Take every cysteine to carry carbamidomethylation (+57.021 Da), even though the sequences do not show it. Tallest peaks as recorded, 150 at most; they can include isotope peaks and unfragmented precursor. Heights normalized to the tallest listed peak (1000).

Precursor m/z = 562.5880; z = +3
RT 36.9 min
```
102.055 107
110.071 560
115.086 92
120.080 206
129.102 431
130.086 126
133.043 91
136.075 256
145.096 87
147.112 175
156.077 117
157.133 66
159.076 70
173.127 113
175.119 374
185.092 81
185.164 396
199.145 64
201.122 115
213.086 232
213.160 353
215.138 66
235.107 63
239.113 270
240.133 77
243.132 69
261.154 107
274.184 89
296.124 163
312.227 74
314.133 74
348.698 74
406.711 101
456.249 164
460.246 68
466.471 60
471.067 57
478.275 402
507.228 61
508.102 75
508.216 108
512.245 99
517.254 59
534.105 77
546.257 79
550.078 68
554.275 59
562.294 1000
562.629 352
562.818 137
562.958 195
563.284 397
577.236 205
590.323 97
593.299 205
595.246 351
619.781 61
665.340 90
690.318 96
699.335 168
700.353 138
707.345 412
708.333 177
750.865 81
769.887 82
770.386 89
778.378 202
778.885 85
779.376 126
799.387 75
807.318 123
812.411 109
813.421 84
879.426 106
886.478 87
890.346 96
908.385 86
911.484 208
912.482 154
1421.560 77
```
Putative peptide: HTGPN[Deamidated]SPDTANDGFVR
Probability correct: 90%
Precursor mass error: -1.2 ppm
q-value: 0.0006
Precursor neutral mass: 1684.742 Da
Identified fragments:
imm H 110.07
y6 707.35
y4 478.28
y1 175.12
b6 595.25
b2 239.11
imm F 120.08
b6-H2O 577.24
y5 593.30
y7 778.38
internal-PDT-H2O 296.12
y7 iso1 779.38
b8 807.32
b5 508.22
y8 879.43
b9-H2O 890.35
y6-NH3 690.32
y2 274.18
b9 908.39
y10 2+ 546.26
internal-PDT 314.13

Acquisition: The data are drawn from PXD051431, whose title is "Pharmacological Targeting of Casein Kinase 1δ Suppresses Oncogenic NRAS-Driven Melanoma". Source species: Homo sapiens. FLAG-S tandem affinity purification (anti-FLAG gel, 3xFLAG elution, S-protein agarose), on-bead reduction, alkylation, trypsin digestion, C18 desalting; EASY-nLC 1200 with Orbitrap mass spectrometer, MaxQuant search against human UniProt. Sample conditions: material: cells; treatment: bait: FLAG-S-USP46; extract: tandem affinity purification (anti-FLAG then S-protein). The proteins were cleaved with trypsin. Instrument used: Q Exactive. Fragmentation used: HCD.